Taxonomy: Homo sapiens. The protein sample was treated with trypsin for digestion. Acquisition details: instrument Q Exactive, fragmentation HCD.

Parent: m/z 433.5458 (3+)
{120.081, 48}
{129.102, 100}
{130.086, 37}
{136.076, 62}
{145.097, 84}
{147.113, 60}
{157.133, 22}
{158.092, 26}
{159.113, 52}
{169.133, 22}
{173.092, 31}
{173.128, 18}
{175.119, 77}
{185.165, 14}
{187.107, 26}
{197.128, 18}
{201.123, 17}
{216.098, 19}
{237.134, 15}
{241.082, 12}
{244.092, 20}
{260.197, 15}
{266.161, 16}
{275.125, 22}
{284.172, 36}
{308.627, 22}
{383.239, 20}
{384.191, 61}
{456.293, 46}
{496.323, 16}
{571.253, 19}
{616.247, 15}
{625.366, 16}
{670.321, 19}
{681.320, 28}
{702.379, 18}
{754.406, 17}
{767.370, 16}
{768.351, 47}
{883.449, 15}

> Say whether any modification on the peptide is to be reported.
No, none to report.

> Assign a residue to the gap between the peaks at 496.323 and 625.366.
Gap 129.043: glutamate (E), residue mass 129.043.

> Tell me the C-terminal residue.
K, lysine.

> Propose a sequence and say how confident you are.
TANEEEEIVHK (confidence 99%)

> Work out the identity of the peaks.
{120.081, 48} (unknown)
{129.102, 100} (y1-H2O)
{130.086, 37} (y1-NH3)
{136.076, 62} (unknown)
{145.097, 84} (a2)
{147.113, 60} (y1)
{157.133, 22} (unknown)
{158.092, 26} (unknown)
{159.113, 52} (unknown)
{169.133, 22} (unknown)
{173.092, 31} (b2)
{173.128, 18} (unknown)
{175.119, 77} (unknown)
{185.165, 14} (unknown)
{187.107, 26} (unknown)
{197.128, 18} (unknown)
{201.123, 17} (unknown)
{216.098, 19} (unknown)
{237.134, 15} (unknown)
{241.082, 12} (unknown)
{244.092, 20} (unknown)
{260.197, 15} (unknown)
{266.161, 16} (y2-H2O)
{275.125, 22} (unknown)
{284.172, 36} (y2)
{308.627, 22} (unknown)
{383.239, 20} (y3)
{384.191, 61} (unknown)
{456.293, 46} (unknown)
{496.323, 16} (y4)
{571.253, 19} (unknown)
{616.247, 15} (unknown)
{625.366, 16} (y5)
{670.321, 19} (unknown)
{681.320, 28} (unknown)
{702.379, 18} (unknown)
{754.406, 17} (y6)
{767.370, 16} (unknown)
{768.351, 47} (unknown)
{883.449, 15} (y7)

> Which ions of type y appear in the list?
y1, y2, y3, y4, y5, y6 and y7.

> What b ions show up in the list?
b2.